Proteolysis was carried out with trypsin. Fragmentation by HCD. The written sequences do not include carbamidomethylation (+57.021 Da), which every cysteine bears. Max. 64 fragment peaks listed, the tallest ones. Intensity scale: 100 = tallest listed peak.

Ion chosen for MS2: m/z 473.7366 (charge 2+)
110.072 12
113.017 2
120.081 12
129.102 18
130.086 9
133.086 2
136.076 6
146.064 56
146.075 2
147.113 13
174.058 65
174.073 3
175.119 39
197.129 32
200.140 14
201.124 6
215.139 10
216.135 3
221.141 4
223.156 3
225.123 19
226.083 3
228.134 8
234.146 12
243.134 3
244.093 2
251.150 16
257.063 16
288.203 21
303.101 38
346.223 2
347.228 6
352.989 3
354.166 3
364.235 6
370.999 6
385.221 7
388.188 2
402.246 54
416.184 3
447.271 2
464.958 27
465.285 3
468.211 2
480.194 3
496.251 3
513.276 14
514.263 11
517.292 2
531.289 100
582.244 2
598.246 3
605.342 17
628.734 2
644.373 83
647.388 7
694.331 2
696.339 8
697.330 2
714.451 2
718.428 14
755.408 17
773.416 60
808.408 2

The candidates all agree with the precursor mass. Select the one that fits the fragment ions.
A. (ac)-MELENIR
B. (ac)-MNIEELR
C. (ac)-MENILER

A, (ac)-MELENIR. Matching the b and y ions to the spectrum gives 9 for A, 4 for B and 5 for C.

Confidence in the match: 0.99
Peak labels:
ion	m/z
y4	531.289
y5	644.373
b1	174.058
y6	773.416
a1	146.064
y3	402.246
y1	175.119
b2	303.101
y2	288.203
int(EL-H2O)	225.123
y6-H2O	755.408
int(NI-CO)	200.140
y4-H2O	513.276
y4-NH3	514.263
int(EL-CO)	215.139
int(NI)	228.134
y3-NH3	385.221
int(EN-H2O)	226.083
int(EL)	243.134
b3	416.184
a3	388.188
int(EN)	244.093